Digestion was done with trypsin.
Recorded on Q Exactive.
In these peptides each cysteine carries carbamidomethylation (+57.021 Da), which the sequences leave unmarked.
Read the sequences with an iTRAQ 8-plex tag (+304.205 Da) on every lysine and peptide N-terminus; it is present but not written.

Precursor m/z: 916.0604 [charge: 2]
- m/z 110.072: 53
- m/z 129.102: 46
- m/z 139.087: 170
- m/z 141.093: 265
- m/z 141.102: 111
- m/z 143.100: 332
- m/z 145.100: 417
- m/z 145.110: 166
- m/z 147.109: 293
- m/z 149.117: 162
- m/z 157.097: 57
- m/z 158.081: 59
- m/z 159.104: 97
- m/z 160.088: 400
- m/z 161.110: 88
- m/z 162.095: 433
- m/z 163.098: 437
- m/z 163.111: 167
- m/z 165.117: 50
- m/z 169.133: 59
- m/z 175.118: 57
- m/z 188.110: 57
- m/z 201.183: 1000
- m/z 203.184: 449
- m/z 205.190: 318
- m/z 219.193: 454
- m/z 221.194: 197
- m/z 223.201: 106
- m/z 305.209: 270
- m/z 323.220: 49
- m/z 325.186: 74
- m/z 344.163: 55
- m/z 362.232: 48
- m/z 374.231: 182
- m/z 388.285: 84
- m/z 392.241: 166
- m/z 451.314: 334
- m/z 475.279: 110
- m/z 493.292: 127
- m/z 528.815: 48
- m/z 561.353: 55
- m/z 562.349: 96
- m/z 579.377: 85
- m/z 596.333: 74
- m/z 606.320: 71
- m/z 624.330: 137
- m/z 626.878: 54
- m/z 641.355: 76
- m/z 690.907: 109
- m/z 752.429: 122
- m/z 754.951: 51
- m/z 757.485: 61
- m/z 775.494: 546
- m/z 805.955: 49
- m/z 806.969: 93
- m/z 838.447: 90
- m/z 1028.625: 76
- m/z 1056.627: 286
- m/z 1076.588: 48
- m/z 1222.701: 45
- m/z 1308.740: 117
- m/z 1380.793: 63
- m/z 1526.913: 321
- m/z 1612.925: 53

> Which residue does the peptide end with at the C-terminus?
Lysine, written K.

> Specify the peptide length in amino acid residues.
Residue count: 8.

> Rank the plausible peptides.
{"STMKPVQK": "99%"}

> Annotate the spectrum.
451.314: y1+ +K, 579.377: y2+ +Q, 775.494: y4+ +PV, 392.241: b1+ +S, 493.292: b2+ +T, 624.330: b3+ +M, 1056.627: b4+ +K, 528.815: b4++, 626.878: b6++ +PV, 1380.793: b7+ +Q, 690.907: b7++, 562.349: y2-NH3+, 757.485: y4-H2O+, 475.279: b2-H2O+, 606.320: b3-H2O+, 596.333: a3+, 325.186: internal PVQ, 305.209: cleaved tag

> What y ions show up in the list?
y1, y2 and y4.

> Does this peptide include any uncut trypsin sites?
Zero missed sites.